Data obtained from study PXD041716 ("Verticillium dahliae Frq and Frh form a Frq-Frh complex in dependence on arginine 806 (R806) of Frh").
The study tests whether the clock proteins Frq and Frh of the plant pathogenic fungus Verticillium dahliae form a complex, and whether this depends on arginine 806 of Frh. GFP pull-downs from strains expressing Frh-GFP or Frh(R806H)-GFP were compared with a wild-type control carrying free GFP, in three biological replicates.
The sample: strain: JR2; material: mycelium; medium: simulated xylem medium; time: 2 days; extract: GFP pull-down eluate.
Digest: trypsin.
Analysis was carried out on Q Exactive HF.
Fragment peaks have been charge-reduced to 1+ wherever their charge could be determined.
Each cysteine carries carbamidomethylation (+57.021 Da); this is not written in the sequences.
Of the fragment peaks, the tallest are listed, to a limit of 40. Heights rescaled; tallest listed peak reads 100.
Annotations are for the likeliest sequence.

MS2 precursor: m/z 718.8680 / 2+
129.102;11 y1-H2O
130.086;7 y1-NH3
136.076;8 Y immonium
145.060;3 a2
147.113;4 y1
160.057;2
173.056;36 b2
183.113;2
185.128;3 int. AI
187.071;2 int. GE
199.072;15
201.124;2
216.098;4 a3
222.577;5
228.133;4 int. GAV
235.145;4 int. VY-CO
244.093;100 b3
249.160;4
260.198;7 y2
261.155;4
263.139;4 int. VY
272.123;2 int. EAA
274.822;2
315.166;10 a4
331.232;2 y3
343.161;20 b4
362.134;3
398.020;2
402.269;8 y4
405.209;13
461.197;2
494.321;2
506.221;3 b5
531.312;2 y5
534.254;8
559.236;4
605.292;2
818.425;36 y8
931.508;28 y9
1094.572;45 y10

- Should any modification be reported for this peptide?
  No, nothing to report.

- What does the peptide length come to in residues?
  Peptide length = 14 residues.

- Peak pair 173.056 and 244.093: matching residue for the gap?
  The observed gap, 71.037, agrees with the residue mass of alanine (A), 71.037.

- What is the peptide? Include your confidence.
  DGAVYLTGEEAAIK
Certainty: 99%

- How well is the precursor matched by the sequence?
  The error is +1.4 ppm relative to the theoretical m/z of 718.8670.

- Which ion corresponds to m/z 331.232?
  The m/z 331.232 peak is y3, meaning the last 3 residues (AIK), charge 1+.